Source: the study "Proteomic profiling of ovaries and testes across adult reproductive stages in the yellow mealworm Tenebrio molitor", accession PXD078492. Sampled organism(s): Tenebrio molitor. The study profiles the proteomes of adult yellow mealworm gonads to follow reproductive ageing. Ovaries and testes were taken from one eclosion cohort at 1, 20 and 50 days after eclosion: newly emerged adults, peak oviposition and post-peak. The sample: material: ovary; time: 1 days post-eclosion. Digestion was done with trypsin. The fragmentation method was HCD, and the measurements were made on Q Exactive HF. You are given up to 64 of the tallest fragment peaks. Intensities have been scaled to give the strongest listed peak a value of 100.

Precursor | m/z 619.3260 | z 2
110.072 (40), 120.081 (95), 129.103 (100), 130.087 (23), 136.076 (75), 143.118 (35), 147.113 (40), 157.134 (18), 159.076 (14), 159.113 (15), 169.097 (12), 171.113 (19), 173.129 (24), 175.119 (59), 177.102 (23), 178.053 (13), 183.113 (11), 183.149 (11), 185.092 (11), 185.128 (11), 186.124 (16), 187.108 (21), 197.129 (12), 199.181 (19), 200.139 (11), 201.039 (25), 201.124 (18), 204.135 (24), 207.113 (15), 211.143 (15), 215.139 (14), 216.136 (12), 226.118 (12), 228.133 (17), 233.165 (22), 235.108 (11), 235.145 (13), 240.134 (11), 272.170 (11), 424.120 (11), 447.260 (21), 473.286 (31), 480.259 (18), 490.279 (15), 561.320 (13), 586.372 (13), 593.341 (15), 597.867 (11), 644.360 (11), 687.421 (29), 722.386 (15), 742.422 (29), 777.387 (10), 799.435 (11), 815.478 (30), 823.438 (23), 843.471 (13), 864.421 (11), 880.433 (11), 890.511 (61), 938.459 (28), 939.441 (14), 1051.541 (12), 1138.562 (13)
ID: VSLDTEIAAYR (confident)
Mass error: +2.0 ppm
Explained intensity: 22%
Bond coverage: 8 of 10
Source protein: alcohol-forming fatty acyl-CoA reductase (NADPH) (GEV33_009973, A0A8J6HE78)
Organism: Tenebrio molitor
Residues the ladder does not order: A8-Y10
Fragment assignments: 136.076 = Imm-Y, 159.113 = a2, 169.097 = b2-H2O, 175.119 = y1, 187.108 = b2, 480.259 = y4, 593.341 = y5, 722.386 = y6, 823.438 = y7, 938.459 = y8, 1051.541 = y9, 1138.562 = y10